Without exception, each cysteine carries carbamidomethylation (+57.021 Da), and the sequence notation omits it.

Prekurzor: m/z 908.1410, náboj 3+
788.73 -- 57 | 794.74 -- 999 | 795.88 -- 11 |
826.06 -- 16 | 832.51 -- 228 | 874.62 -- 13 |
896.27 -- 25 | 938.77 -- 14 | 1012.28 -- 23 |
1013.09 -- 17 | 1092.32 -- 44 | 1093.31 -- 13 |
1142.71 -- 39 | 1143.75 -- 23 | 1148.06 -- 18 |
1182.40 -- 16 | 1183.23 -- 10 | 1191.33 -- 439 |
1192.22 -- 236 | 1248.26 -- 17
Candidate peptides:
- LDIPTCFQVLSEIMEATTAVLDKK [90%]
Elemental formula: C120H200N28O39S2
Calculated mass: 2721.3969 Da
Error: +1.6 ppm
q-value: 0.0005
Precursor neutral mass: 2721.401 Da
Order not shown by the fragments: L1-D2, F7-K24
Peak labels: 794.74 (y21+++), 832.51 (y22+++), 1012.28 (y18++), 1092.32 (y19++), 1142.71 (y20++), 1191.33 (y21++)

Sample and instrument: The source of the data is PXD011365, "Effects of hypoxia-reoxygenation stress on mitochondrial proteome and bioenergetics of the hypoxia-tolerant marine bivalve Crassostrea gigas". Origin (species): Magallana gigas. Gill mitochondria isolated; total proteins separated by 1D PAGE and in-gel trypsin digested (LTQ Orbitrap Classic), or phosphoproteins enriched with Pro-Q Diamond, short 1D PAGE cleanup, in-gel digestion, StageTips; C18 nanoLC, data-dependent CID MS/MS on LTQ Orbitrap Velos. Experimental condition: material: gill mitochondria; extract: phosphoprotein-enriched mitochondrial proteins. Digestion: trypsin. Expect fragment mass errors of up to 0.5 m/z.